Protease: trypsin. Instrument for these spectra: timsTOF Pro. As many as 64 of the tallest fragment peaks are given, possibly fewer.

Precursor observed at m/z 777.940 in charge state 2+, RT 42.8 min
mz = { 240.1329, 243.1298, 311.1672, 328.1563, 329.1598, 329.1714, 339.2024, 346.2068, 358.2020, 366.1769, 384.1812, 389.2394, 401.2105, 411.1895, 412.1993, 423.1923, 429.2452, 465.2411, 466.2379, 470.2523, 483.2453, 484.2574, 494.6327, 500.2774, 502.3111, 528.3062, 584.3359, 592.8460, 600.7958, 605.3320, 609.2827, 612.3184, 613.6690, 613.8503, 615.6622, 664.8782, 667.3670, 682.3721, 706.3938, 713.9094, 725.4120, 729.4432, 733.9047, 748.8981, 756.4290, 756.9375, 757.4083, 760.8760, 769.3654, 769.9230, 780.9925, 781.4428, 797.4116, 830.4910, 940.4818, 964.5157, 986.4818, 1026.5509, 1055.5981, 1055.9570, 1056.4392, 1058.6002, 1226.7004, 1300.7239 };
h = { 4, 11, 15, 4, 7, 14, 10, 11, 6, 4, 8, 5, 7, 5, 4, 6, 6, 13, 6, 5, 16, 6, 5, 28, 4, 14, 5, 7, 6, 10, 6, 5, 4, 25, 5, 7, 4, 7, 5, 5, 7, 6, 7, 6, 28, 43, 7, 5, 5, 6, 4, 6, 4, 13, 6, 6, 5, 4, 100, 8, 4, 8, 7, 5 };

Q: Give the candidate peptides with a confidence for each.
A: {"AGVTK(carb)PQTNLLELK": "90%"}

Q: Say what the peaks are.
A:
1055.5981  y9
500.2774  b5
613.8503  y10^2
311.1672  b4-H2O
528.3062  y9^2
830.4910  y7
1226.7004  y10
733.9047  y13-NH3^2
940.4818  b9
729.4432  y6
389.2394  y3
713.9094  y12^2
667.3670  PQTNLL internal

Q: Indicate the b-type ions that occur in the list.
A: b5 and b9.